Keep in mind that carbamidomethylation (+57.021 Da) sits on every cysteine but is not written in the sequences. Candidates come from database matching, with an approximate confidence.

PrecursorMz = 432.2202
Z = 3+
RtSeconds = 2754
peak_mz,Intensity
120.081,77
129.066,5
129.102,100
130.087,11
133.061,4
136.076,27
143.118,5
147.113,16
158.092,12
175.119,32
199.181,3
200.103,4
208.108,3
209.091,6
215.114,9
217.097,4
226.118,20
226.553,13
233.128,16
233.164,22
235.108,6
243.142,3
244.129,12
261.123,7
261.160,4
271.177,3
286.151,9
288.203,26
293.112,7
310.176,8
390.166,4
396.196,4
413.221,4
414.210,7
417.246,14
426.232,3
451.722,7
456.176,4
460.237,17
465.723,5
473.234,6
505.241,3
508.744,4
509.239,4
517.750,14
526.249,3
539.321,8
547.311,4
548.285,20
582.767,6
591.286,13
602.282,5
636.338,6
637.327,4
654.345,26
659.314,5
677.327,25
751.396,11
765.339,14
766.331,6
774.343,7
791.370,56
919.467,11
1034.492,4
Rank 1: LFDKNEMELR
Assignment confidence: 50%
Runners-up: LFDKNEMEIR (50%)
Leucine and isoleucine cannot be told apart here.
Measured neutral mass: 1293.639 Da
Assigned peaks (top candidate): 120.081 [imm(F)], 791.370 [y6], 175.119 [y1], 288.203 [y2], 677.327 [y5], 233.164 [a2], 548.285 [y4], 460.237 [y7^2+], 417.246 [y3], 517.750 [y8^2+], 591.286 [y9^2+], 158.092 [y1-17], 244.129 [b4-17^2+], 919.467 [y7], 774.343 [y6-17], 451.722 [y7-17^2+], 582.767 [y9-17^2+], 659.314 [y5-18], 509.239 [y8-17^2+], 261.160 [b2], 1034.492 [y8], 508.744 [y8-18^2+], 271.177 [y2-17], 505.241 [int. FDKN]

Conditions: Origin (species): Fervidobacterium pennivorans DSM 9078. Recorded for this sample: strain: DSM 9078; genome: CP003260. Digestion protease: trypsin. MS used: Orbitrap Exploris 480.